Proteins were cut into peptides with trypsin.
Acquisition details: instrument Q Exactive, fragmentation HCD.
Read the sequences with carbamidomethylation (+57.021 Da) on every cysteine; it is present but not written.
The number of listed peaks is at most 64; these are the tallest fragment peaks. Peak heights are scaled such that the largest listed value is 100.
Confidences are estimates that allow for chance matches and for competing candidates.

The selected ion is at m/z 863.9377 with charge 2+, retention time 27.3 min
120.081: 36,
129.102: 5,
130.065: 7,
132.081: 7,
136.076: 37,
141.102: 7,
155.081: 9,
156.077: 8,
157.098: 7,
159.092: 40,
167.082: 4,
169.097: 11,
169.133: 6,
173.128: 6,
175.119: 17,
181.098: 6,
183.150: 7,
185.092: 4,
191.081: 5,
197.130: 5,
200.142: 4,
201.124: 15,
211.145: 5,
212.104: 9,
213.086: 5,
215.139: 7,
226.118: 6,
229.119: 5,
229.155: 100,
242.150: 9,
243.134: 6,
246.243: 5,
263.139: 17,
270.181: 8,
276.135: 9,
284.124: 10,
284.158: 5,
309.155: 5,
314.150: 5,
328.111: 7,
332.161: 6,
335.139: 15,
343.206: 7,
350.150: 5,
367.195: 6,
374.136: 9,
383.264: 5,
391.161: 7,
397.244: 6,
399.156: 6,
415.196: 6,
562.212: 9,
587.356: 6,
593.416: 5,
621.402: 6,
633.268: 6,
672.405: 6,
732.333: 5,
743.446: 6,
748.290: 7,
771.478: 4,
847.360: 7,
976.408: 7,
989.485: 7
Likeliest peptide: DPDAYWVEIIQPAPL (almost certain)
Mods: none
Chemical formula: C82H119N17O24
Monoisotopic mass: 1725.8614 Da
Share of listed intensity explained: 42%
Backbone bonds with an ion: 9 of 14
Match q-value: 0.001
Ions assigned: {"immonium Y": 136.076, "immonium W": 159.092, "a2": 185.092, "y2-H2O": 211.145, "b2": 213.086, "y2": 229.155, "int PDA": 284.124, "b3": 328.111, "y4": 397.244, "b4": 399.156, "int WVE": 415.196, "b5": 562.212, "int PDAYW": 633.268, "int PDAYWV": 732.333, "b6": 748.290, "b7": 847.360, "b8": 976.408}